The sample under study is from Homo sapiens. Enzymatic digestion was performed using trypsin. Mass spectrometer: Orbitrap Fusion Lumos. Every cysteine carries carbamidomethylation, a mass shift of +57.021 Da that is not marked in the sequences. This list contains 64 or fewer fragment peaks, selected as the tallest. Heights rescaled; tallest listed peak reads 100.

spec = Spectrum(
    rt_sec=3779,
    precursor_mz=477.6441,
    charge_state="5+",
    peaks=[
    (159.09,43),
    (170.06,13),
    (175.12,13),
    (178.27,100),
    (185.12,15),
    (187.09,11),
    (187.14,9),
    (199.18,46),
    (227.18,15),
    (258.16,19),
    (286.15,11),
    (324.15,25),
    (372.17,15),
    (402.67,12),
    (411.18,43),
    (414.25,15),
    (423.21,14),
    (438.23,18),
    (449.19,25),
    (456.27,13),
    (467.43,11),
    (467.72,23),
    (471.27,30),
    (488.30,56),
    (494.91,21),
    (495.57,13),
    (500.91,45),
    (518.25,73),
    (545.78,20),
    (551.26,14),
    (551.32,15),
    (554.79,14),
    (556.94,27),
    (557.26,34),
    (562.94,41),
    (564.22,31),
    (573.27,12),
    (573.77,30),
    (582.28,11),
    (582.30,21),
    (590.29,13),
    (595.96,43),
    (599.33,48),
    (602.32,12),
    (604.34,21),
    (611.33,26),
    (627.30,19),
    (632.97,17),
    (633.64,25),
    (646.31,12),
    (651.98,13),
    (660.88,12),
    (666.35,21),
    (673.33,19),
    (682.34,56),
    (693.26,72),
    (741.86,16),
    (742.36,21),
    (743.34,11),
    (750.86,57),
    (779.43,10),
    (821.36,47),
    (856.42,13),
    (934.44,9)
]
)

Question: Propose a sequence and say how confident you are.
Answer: KVWGQVWHSIQTLKEDCNR, 99%

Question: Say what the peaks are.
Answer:
518.25,y8^2+
693.26,y5
750.86,y12^2+
682.34,y11^2+
599.33,b5
821.36,y6
500.91,y12^3+
159.09,imm W
595.96,y14^3+
411.18,y6^2+
562.94,y13^3+
564.22,y4
573.77,y9-17^2+
471.27,b4
611.33,b10^2+
449.19,y3
324.15,int. WH
467.72,y7^2+
582.30,b5-17
742.36,y12-17^2+
545.78,b9-18^2+
673.33,y11-18^2+
258.16,int. VW-28
741.86,y12-18^2+
414.25,b3
372.17,int. WGQ
554.79,b9^2+
423.21,int. VWH
175.12,y1
573.27,y9-18^2+
602.32,b10-18^2+
402.67,y6-17^2+
286.15,int. VW
582.28,y9^2+
934.44,y7

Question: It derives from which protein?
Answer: Inhibitor of nuclear factor kappa-B kinase subunit beta (IKBKB, O14920), residues 428 to 446.